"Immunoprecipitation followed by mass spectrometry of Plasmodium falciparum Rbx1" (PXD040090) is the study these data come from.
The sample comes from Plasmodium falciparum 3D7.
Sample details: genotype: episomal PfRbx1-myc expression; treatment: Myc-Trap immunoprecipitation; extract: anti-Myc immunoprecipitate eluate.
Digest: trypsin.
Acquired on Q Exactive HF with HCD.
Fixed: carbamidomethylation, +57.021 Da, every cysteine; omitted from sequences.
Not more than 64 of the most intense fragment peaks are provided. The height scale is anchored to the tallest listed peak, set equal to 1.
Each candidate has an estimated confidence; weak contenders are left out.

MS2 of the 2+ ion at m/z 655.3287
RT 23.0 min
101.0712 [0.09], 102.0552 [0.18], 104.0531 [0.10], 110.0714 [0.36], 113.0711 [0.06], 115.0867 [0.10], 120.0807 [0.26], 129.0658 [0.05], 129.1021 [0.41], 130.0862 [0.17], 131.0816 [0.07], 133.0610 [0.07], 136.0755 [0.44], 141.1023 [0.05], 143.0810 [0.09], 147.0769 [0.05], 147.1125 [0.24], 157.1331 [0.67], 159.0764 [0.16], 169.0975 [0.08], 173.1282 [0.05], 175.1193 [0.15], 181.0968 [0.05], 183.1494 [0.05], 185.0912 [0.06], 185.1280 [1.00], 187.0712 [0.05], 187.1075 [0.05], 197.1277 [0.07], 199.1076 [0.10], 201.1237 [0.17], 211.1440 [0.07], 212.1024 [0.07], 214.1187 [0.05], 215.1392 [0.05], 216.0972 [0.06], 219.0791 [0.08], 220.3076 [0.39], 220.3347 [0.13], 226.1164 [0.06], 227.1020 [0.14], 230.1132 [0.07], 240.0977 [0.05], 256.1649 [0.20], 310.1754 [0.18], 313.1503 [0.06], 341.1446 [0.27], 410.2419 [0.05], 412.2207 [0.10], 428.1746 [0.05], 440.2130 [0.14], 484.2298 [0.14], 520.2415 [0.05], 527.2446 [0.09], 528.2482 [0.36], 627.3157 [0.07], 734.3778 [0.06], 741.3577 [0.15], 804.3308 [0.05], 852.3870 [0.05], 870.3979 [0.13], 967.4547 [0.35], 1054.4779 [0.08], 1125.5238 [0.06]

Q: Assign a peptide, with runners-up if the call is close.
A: LAASPENVSMYK [99%]

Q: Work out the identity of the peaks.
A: 102.06 (immonium E); 104.05 (immonium M); 115.09 (internal AA-CO); 129.10 (y1-H2O); 130.09 (y1-NH3); 131.08 (internal AS-CO); 136.08 (immonium Y); 143.08 (internal AA); 147.11 (y1); 157.13 (a2); 159.08 (internal AS); 169.10 (internal VS-H2O); 185.09 (internal SP); 185.13 (b2); 187.11 (internal VS); 199.11 (internal PE-CO); 212.10 (internal AAS-H2O); 214.12 (internal NV); 219.08 (internal SM); 227.10 (internal PE); 230.11 (internal AAS); 256.16 (b3); 310.18 (y2); 341.14 (internal PEN); 428.17 (internal SPEN); 440.21 (internal PENV); 484.23 (y8(2+)); 527.24 (internal PENVS); 528.25 (y4); 627.32 (y5); 741.36 (y6); 852.39 (y7-H2O); 870.40 (y7); 967.45 (y8); 1054.48 (y9); 1125.52 (y10)

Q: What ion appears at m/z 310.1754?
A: The peak at m/z 310.1754 is the ion y2, which here means the last 2 residues (YK), charge 1+.

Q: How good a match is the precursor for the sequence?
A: That is an error of +3.4 ppm, since the calculated m/z is 655.3265.